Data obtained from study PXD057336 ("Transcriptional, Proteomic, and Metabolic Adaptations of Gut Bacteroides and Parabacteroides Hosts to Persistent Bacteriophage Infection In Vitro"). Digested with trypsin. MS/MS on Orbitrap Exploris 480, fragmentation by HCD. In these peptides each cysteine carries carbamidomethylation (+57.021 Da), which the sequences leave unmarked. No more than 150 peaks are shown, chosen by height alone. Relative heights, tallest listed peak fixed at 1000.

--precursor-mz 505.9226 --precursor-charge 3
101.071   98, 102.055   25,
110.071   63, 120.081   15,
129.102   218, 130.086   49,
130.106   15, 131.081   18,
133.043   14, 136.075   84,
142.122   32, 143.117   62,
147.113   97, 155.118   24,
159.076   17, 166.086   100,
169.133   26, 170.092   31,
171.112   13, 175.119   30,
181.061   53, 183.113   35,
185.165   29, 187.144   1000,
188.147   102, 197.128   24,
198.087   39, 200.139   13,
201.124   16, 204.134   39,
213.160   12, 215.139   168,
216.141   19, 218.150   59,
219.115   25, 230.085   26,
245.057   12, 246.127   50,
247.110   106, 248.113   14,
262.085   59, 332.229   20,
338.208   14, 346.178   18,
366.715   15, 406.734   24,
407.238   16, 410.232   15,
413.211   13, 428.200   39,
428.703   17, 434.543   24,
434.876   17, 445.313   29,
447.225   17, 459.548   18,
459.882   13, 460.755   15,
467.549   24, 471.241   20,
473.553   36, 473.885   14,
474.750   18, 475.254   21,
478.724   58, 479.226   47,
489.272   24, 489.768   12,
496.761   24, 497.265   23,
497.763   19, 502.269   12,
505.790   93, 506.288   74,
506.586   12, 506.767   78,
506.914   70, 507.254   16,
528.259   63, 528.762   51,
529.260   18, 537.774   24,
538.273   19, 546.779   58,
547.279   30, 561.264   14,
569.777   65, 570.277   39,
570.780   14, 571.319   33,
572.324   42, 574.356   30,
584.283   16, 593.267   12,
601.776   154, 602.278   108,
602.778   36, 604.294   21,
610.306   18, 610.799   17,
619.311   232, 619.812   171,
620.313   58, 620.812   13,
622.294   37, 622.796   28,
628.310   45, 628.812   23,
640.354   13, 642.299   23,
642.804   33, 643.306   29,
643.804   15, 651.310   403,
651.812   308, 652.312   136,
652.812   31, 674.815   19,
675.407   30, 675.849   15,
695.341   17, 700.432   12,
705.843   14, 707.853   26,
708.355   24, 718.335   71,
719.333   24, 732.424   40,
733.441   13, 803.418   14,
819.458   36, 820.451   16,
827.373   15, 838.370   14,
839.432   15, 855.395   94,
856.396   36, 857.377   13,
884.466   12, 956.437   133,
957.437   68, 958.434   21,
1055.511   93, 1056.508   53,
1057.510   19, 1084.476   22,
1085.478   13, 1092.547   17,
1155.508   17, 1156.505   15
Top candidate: TIVM[Oxidation]VTHNEEQAK - 99%
Mods: oxidation on M4
Chemical formula: C63H106N18O23S
Mass error: +4.0 ppm
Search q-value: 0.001
Precursor neutral mass: 1514.746 Da
Order not shown by the fragments: E10-Q11
Fragment assignments: 187.144 a2 | 651.310 y11++ | 651.812 y11++ 13C | 619.311 y11-CH4SO++ | 129.102 y1-H2O | 619.812 y11-CH4SO++ 13C | 215.139 b2 | 601.776 y10++ | 652.312 y11++ 13C2 | 956.437 y8 | 602.278 y10++ 13C | 247.110 int VM[Oxidation] | 188.147 a2 13C | 101.071 imm(Q) | 147.113 y1 | 855.395 y7 | 1055.511 y9 | 718.335 y6 | 957.437 y8 13C | 569.777 y10-CH4SO++ | 528.259 y9++ | 110.071 imm(H) | 218.150 y2 | 620.313 y11-CH4SO++ 13C2 | 478.724 y8++ | 1056.508 y9 13C | 528.762 y9++ 13C | 130.086 y1-NH3 | 479.226 y8++ 13C | 570.277 y10-CH4SO++ 13C | 428.200 y7++ | 602.778 y10++ 13C2 | 856.396 y7 13C | 642.804 y11-NH3++ | 652.812 y11++ 13C3 | 185.165 int IV-CO | 643.306 y11-NH3++ 13C | 707.853 y12++ | 102.055 imm(E) | 219.115 int VM[Oxidation]-CO | 434.543 y11+++ | 708.355 y12++ 13C | 197.128 b2-H2O | 719.333 y6 13C | 642.299 y11-H2O++ | 475.254 y4 | 958.434 y8 13C2 | 604.294 y5 | 1057.510 y9 13C2 | 216.141 b2 13C | 346.178 int VM[Oxidation]V | 529.260 y9++ 13C2 | 447.225 int VM[Oxidation]VT | 434.876 y11+++ 13C | 428.703 y7++ 13C | 201.124 y2-NH3 | 675.849 y12-CH4SO++ | 643.804 y11-NH3++ 13C2 | 130.106 y1-H2O 13C | 570.780 y10-CH4SO++ 13C2 | 248.113 int VM[Oxidation] 13C | 838.370 y7-NH3 | 200.139 y2-H2O | 620.812 y11-CH4SO++ 13C3 | 593.267 y10-NH3++ | 213.160 int IV
Probably co-isolated: NM[Oxidation]YNGTSGTELKGK (3+, m/z 505.91): 204.134 y2 | 262.085 b2 | 332.229 y3 | 445.313 y4 | 574.356 y5 | 675.407 y6 | 732.424 y7 | 819.458 y8